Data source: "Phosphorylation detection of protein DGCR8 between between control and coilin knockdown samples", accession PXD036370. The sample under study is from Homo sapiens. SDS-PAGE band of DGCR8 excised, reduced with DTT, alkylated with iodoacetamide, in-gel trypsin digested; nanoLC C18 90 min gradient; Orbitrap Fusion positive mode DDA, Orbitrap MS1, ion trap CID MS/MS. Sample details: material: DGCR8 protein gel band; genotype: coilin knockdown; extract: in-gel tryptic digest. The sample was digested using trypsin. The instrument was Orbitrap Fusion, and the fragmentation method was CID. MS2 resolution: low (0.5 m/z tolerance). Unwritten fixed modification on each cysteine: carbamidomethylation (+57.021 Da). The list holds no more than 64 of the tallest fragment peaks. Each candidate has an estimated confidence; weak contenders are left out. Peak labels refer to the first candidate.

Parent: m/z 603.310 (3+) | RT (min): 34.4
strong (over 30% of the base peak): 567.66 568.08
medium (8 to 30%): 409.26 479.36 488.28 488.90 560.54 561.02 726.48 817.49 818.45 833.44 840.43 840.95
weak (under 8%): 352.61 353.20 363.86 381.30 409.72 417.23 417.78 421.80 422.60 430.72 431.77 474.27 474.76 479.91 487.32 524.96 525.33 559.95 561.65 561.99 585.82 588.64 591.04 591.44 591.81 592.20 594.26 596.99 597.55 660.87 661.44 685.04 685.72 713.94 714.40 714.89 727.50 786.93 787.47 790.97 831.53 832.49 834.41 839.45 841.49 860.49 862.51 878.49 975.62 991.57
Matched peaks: 833.44: y6; 561.02: y9^2 +SSI; 840.43: y14^2; 381.30: b3 +KHD; 862.51: b8; 975.62: b9 +I; 488.28: b9^2; 479.36: b9-18^2; 353.20: a3; 834.41: y6 M+1
Call: KHDPPLSSIPCLH[Oxidation]YK (low); or KHDPPLSSIP[Oxidation]CLHYK (very low); or KHDP[Oxidation]PLSSIPCLHYK (very low); or KHDPP[Oxidation]LSSIPCLHYK (very low)
The site of the modification is ambiguous.
Precursor neutral mass: 1806.908 Da